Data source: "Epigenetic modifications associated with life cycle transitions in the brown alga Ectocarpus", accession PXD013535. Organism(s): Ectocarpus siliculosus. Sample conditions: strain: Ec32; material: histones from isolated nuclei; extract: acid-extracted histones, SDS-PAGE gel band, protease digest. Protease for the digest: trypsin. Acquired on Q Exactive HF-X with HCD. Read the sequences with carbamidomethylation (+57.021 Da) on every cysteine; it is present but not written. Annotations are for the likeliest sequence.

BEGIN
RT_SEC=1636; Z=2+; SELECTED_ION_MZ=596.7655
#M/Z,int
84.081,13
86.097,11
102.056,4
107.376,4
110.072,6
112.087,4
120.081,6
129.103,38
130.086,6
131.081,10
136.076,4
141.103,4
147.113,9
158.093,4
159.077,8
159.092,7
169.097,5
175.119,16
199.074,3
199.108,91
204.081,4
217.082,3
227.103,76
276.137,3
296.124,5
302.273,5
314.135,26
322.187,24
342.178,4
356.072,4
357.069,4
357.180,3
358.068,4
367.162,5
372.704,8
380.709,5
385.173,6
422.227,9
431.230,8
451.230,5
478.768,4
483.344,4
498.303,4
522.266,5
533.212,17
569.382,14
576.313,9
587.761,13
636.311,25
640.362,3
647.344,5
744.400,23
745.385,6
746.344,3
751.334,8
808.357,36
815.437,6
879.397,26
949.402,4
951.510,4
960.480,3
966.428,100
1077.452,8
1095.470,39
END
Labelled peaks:
| m/z | ion |
|---|---|
| 175.119 | y1 |
| 322.187 | y2 |
| 451.230 | y3 |
| 522.266 | y4 |
| 636.311 | y5 |
| 751.334 | y6 |
| 808.357 | y7 |
| 879.397 | y8 |
| 966.428 | y9 |
| 1095.470 | y10 |
| 227.103 | b2 |
| 314.135 | b3 |
| 385.173 | b4 |
| 158.093 | y1-NH3 |
| 949.402 | y9-NH3 |
| 1077.452 | y10-H2O |
| 296.124 | b3-H2O |
| 367.162 | b4-H2O |
| 199.108 | a2 |
| 587.761 | precursor-H2O++ |
| 131.081 | internal-SA-CO |
| 159.077 | internal-SA |
| 217.082 | internal-ES |
| 102.056 | imm E |
| 112.087 | imm R-NH3 |
| 120.081 | imm F |
Plausible peptides:
1) PESAGDNAEFR (prob. 99%)
Modified residues: none
Molecular formula: C49H73N15O20
Mass error: +0.7 ppm
Cleavages seen: 10 of 10